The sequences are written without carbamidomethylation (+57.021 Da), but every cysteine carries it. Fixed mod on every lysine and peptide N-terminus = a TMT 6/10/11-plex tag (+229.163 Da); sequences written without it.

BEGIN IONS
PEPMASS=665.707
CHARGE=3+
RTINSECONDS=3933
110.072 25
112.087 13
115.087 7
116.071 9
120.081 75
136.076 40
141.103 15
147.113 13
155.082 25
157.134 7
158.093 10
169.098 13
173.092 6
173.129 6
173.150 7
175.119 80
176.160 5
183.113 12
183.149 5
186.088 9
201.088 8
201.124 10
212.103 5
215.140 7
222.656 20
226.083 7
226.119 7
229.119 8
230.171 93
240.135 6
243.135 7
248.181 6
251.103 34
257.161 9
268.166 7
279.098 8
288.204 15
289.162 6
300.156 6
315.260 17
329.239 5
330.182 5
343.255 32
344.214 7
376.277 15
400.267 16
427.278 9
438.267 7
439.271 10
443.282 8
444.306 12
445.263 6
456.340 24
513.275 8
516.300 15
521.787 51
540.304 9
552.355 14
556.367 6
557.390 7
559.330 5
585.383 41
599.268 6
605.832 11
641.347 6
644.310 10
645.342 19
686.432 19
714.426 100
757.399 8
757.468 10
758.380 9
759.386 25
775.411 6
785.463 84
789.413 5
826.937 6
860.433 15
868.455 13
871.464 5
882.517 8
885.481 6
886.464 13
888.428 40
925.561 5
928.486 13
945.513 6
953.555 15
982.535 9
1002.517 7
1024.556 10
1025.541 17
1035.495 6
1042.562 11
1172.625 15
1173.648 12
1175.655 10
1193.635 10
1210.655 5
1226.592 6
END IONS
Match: IIEEAPAPGLSEDLRR, high, 99%
Theoretical neutral mass: 1994.0999 Da
Share of listed intensity explained: 59%
Bonds covered: 12 of 15
Protein: GM14617p (Mccc1, Q9V9T5)
Protein positions: 263-278
Species: Drosophila melanogaster
Precursor neutral mass: 1994.099 Da
Fragment matches: [(112.087, "imm. R-NH3"), (141.103, "int(AP-CO)"), (155.082, "int(PG)"), (158.093, "y1-NH3"), (169.098, "int(AP)"), (173.092, "int(EA-CO)"), (173.129, "int(LS-CO)"), (175.119, "y1"), (183.113, "int(LS-H2O)"), (201.088, "int(EA)"), (201.124, "int(LS)"), (215.140, "int(IE-CO)"), (222.656, "y3²⁺"), (226.119, "int(APG)"), (229.119, "int(DL)"), (230.171, "tag ion"), (240.135, "int(APA)"), (243.135, "int(IE)"), (268.166, "int(PGL)"), (315.260, "a1"), (343.255, "b1"), (427.278, "y3-NH3"), (444.306, "y3"), (456.340, "b2"), (513.275, "y9-NH3²⁺"), (521.787, "y9²⁺"), (557.390, "a3"), (559.330, "y4"), (585.383, "b3"), (599.268, "int(PGLSED)"), (605.832, "y11²⁺"), (641.347, "y12²⁺"), (686.432, "a4"), (714.426, "b4"), (757.399, "y6-H2O"), (757.468, "a5"), (758.380, "y6-NH3"), (775.411, "y6"), (785.463, "b5"), (826.937, "y15²⁺"), (871.464, "y7-NH3"), (882.517, "b6"), (925.561, "a7"), (928.486, "y8-NH3"), (945.513, "y8"), (953.555, "b7"), (1024.556, "y9-H2O"), (1025.541, "y9-NH3"), (1042.562, "y9"), (1193.635, "y11-NH3"), (1210.655, "y11")]

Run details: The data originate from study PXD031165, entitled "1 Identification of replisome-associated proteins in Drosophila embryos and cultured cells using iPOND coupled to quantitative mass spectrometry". Derived from Drosophila melanogaster. Sample details: extract: iPOND streptavidin pull-down of EdU-labelled nascent chromatin; multiplexed conditions: EdU pulse and thymidine chase replicates. The protein sample was treated with trypsin for digestion. Fragmentation used: HCD.